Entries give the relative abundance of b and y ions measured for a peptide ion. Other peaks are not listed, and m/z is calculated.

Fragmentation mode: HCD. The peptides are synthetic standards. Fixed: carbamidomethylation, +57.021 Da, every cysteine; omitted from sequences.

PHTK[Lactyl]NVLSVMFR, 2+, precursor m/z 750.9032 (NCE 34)
175.119 ... 625 "y1+"
235.119 ... 87 "b2+"
536.283 ... 146 "b4+"
639.328 ... 353 "y5+"
650.326 ... 614 "b5+"
749.394 ... 999 "b6+"
752.412 ... 293 "y6+"
851.481 ... 197 "y7+"
862.478 ... 772 "b7+"
965.524 ... 123 "y8+"
1165.640 ... 61 "y9+"

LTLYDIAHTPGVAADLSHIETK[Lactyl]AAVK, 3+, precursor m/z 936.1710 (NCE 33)
123.594 ... 49 "y2++"
147.113 ... 545 "y1+"
215.139 ... 650 "b2+"
246.181 ... 332 "y2+"
317.218 ... 295 "y3+"
388.255 ... 283 "y4+"
534.806 ... 581 "y9++"
578.322 ... 262 "y10++"
588.372 ... 93 "y5+"
606.313 ... 517 "b5+"
634.864 ... 153 "y11++"
676.864 ... 111 "b13++"
689.419 ... 350 "y6+"
712.383 ... 102 "b14++"
763.415 ... 118 "y14++"
818.462 ... 675 "y7+"
889.986 ... 999 "y17++"
927.493 ... 411 "b8+"
931.546 ... 754 "y8+"
940.510 ... 371 "y18++"
995.026 ... 123 "b19++"
1028.541 ... 685 "b9+"
1044.558 ... 212 "y20++"
1068.605 ... 447 "y9+"
1110.071 ... 214 "b21++"
1155.637 ... 300 "y10+"
1182.615 ... 144 "b11+"
1268.721 ... 158 "y11+"
1281.166 ... 138 "b24++"
1281.684 ... 351 "b12+"
1352.721 ... 106 "b13+"
1383.748 ... 144 "y12+"
1454.785 ... 157 "y13+"
1525.822 ... 151 "y14+"
1778.965 ... 441 "y17+"

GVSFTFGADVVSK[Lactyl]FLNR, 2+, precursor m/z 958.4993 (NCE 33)
157.097 ... 113 "b2+"
175.119 ... 143 "y1+"
244.129 ... 125 "b3+"
289.162 ... 84 "y2+"
391.198 ... 22 "b4+"
402.246 ... 84 "y3+"
492.245 ... 37 "b5+"
549.314 ... 165 "y4+"
749.430 ... 94 "y5+"
767.372 ... 8 "b8+"
836.462 ... 415 "y6+"
935.531 ... 399 "y7+"
1034.599 ... 327 "y8+"
1149.626 ... 423 "y9+"
1220.663 ... 262 "y10+"
1277.685 ... 999 "y11+"
1424.753 ... 579 "y12+"
1525.801 ... 327 "y13+"
1672.869 ... 34 "y14+"
1759.901 ... 22 "y15+"

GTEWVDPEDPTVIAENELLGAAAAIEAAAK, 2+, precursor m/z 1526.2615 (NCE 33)
147.113 ... 295 "y1+"
159.076 ... 113 "b2+"
218.150 ... 121 "y2+"
288.119 ... 337 "b3+"
289.187 ... 229 "y3+"
360.224 ... 337 "y4+"
474.198 ... 413 "b4+"
489.267 ... 583 "y5+"
573.267 ... 374 "b5+"
602.351 ... 315 "y6+"
673.388 ... 351 "y7+"
688.294 ... 188 "b6+"
744.425 ... 434 "y8+"
815.462 ... 540 "y9+"
886.499 ... 222 "y10+"
943.521 ... 999 "y11+"
1029.416 ... 125 "b9+"
1056.605 ... 395 "y12+"
1169.689 ... 180 "y13+"
1182.618 ... 138 "y24++"
1298.731 ... 127 "y14+"
1412.774 ... 186 "y15+"
1541.817 ... 141 "y16+"
1612.854 ... 617 "y17+"
1725.938 ... 371 "y18+"

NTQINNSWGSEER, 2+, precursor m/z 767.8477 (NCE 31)
175.119 ... 934 "y1+"
216.098 ... 670 "b2+"
304.162 ... 310 "y2+"
344.156 ... 999 "b3+"
382.172 ... 73 "y6++"
425.688 ... 42 "y7++"
433.204 ... 130 "y3+"
457.241 ... 340 "b4+"
520.236 ... 343 "y4+"
577.258 ... 950 "y5+"
763.337 ... 732 "y6+"
850.369 ... 570 "y7+"
964.412 ... 927 "y8+"
1102.491 ... 13 "b10+"
1191.539 ... 8 "y10+"

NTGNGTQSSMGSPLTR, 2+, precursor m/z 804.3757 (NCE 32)
175.119 ... 250 "y1+"
216.098 ... 755 "b2+"
273.119 ... 122 "b3+"
276.167 ... 243 "y2+"
387.162 ... 159 "b4+"
389.251 ... 42 "y3+"
444.184 ... 117 "b5+"
486.303 ... 762 "y4+"
545.231 ... 87 "b6+"
573.336 ... 232 "y5+"
630.357 ... 737 "y6+"
673.290 ... 29 "b7+"
747.354 ... 70 "y15++"
760.322 ... 37 "b8+"
761.397 ... 475 "y7+"
847.354 ... 13 "b9+"
848.429 ... 621 "y8+"
935.461 ... 999 "y9+"
978.395 ... 4 "b10+"
1063.520 ... 513 "y10+"
1122.448 ... 14 "b12+"
1164.568 ... 242 "y11+"
1221.589 ... 368 "y12+"
1335.632 ... 131 "y13+"
1392.654 ... 164 "y14+"
1433.633 ... 5 "b15+"

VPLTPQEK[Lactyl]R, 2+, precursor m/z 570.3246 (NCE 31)
175.119 ... 260 "y1+"
197.128 ... 299 "b2+"
310.213 ... 48 "b3+"
365.198 ... 161 "y5++"
375.235 ... 107 "y2+"
411.260 ... 189 "b4+"
415.722 ... 15 "y6++"
504.278 ... 38 "y3+"
520.790 ... 427 "y8++"
632.336 ... 43 "y4+"
729.389 ... 999 "y5+"
830.437 ... 326 "y6+"
943.521 ... 417 "y7+"
1040.573 ... 135 "y8+"

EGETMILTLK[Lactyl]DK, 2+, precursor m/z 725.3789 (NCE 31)
147.113 ... 238 "y1+"
187.071 ... 311 "b2+"
316.114 ... 287 "b3+"
417.162 ... 81 "b4+"
462.256 ... 333 "y3+"
548.202 ... 146 "b5+"
575.340 ... 262 "y4+"
661.286 ... 51 "b6+"
676.388 ... 766 "y5+"
774.370 ... 17 "b7+"
789.472 ... 999 "y6+"
875.418 ... 13 "b8+"
902.556 ... 597 "y7+"
988.502 ... 4 "b9+"
1033.596 ... 330 "y8+"
1134.644 ... 243 "y9+"
1188.618 ... 147 "b10+"
1303.645 ... 14 "b11+"
1320.708 ... 3 "y11+"

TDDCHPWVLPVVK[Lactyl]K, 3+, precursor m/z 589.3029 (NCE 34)
147.113 ... 265 "y1+"
217.082 ... 187 "b2+"
321.713 ... 246 "y5++"
332.109 ... 30 "b3+"
347.229 ... 593 "y2+"
378.255 ... 34 "y6++"
446.297 ... 455 "y3+"
545.366 ... 239 "y4+"
642.419 ... 999 "y5+"
755.503 ... 132 "y6+"
854.571 ... 56 "y7+"
1040.650 ... 25 "y8+"
1137.703 ... 169 "y9+"

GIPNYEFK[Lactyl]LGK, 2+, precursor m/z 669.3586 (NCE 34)
147.113 ... 289 "y1+"
171.113 ... 132 "b2+"
204.134 ... 481 "y2+"
317.218 ... 397 "y3+"
517.334 ... 394 "y4+"
584.306 ... 735 "y9++"
664.403 ... 673 "y5+"
793.445 ... 491 "y6+"
956.509 ... 925 "y7+"
1070.552 ... 999 "y8+"
1167.604 ... 351 "y9+"

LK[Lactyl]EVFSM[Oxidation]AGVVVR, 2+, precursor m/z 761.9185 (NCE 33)
175.119 ... 373 "y1+"
274.187 ... 71 "y2+"
314.207 ... 959 "b2+"
373.256 ... 181 "y3+"
443.250 ... 961 "b3+"
472.324 ... 45 "y4+"
529.346 ... 142 "y5+"
542.318 ... 107 "b4+"
600.383 ... 242 "y6+"
747.418 ... 143 "y7+"
834.450 ... 416 "y8+"
981.519 ... 704 "y9+"
1080.587 ... 537 "y10+"
1209.630 ... 999 "y11+"
1409.746 ... 47 "y12+"

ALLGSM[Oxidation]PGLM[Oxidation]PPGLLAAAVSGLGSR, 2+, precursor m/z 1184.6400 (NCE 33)
175.119 ... 59 "y1+"
185.128 ... 55 "b2+"
262.151 ... 29 "y2+"
298.213 ... 34 "b3+"
319.172 ... 56 "y3+"
355.234 ... 44 "b4+"
442.266 ... 23 "b5+"
489.278 ... 62 "y5+"
576.310 ... 116 "y6+"
589.301 ... 31 "b6+"
634.870 ... 15 "y14++"
675.378 ... 45 "y7+"
683.396 ... 224 "y15++"
746.416 ... 104 "y8+"
817.453 ... 100 "y9+"
856.460 ... 25 "b9+"
888.490 ... 94 "y10+"
890.493 ... 67 "y19++"
1001.574 ... 77 "y11+"
1171.679 ... 48 "y13+"
1268.732 ... 134 "y14+"
1365.785 ... 999 "y15+"
1512.820 ... 62 "y16+"
1779.979 ... 53 "y19+"

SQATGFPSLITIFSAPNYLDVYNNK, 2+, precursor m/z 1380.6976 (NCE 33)
147.113 ... 58 "y1+"
216.098 ... 289 "b2+"
261.156 ... 145 "y2+"
287.135 ... 126 "b3+"
375.199 ... 161 "y3+"
445.204 ... 144 "b5+"
538.262 ... 466 "y4+"
592.273 ... 281 "b6+"
637.330 ... 407 "y5+"
752.357 ... 327 "y6+"
865.441 ... 190 "y7+"
1028.505 ... 145 "y8+"
1239.600 ... 999 "y10+"
1310.638 ... 237 "y11+"
1397.670 ... 228 "y12+"
1544.738 ... 277 "y13+"
1657.822 ... 71 "y14+"
1758.870 ... 122 "y15+"